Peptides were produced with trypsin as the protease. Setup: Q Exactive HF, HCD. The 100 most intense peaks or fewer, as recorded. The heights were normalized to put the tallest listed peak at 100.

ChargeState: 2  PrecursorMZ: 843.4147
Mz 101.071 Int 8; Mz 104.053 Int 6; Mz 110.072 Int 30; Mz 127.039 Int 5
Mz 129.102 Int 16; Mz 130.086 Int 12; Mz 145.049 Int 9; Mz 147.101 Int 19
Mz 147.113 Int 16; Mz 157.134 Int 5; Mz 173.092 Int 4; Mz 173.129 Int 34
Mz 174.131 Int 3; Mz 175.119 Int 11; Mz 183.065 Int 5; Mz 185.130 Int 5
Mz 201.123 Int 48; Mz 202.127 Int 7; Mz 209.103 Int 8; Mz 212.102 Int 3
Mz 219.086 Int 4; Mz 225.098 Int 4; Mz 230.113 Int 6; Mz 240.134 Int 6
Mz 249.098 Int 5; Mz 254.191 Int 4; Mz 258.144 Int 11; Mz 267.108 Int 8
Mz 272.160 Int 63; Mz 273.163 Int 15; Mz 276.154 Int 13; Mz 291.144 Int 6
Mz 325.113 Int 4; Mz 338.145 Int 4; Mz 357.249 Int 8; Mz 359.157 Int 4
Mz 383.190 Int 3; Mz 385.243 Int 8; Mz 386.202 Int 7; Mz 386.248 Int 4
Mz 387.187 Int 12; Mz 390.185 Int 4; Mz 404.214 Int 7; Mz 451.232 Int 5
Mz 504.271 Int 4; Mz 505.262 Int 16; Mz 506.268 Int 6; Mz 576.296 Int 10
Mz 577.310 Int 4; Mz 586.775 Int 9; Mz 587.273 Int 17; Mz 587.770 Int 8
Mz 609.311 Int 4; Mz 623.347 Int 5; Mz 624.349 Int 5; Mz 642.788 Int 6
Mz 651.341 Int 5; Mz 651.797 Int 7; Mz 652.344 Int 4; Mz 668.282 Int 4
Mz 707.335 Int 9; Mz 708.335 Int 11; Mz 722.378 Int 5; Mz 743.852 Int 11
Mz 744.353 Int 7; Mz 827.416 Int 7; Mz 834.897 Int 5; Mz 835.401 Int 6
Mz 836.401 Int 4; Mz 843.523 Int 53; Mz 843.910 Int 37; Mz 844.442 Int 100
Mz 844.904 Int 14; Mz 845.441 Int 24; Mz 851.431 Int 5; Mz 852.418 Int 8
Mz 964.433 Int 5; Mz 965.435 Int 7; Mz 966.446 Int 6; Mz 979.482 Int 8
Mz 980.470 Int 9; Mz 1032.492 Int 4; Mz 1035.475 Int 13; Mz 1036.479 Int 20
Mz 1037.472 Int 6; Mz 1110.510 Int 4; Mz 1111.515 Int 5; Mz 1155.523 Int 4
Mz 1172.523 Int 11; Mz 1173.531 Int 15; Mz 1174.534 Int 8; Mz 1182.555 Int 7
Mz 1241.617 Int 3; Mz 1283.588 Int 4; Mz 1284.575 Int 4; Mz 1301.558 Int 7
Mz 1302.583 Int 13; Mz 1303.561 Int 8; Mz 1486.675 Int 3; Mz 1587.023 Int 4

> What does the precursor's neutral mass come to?
(m/z − 1.00728) × 2 = 1684.815 Da.

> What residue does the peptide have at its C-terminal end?
K (lysine).

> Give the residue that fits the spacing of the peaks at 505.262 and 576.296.
The difference is 71.034, which corresponds to alanine (A), residue mass 71.037.

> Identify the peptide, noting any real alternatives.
{"SLAIEHAEQMATQEK": "99%"}

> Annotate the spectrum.
y1 at 147.113, y2 at 276.154, y3 at 404.214, y4 at 505.262, y5 at 576.296, y6 at 707.335, y7 at 835.401, y8 at 964.433, y9 at 1035.475, y10 at 1172.523, y10^2 at 586.775, y11 at 1301.558, b2 at 201.123, b3 at 272.160, b4 at 385.243, b6 at 651.341, b7 at 722.378, b8 at 851.431, b9 at 979.482, b10 at 1110.510, y1-H2O at 129.102, y1-NH3 at 130.086, y2-H2O at 258.144, y3-H2O at 386.202, y3-NH3 at 387.187, y10-NH3 at 1155.523, y11-H2O at 1283.588, y11-NH3 at 1284.575, y11-NH3^2 at 642.788, a2 at 173.129, a4 at 357.249, a6 at 623.347, precursor-NH3^2 at 834.897, int LA-CO at 157.134, int AT at 173.092, int LA at 185.130, int HA at 209.103, int TQ-H2O at 212.102, int TQ at 230.113, int EH-H2O at 249.098, int EH at 267.108, int EHA at 338.145, int TQE at 359.157, int AIEH at 451.232, imm(Q) at 101.071, imm(M) at 104.053, imm(H) at 110.072, a2+i at 174.131, b2+i at 202.127, b3+i at 273.163, y4+i at 506.268, b6+i at 652.344, y7+i at 836.401, y10+i at 1173.531, y10+2i at 1174.534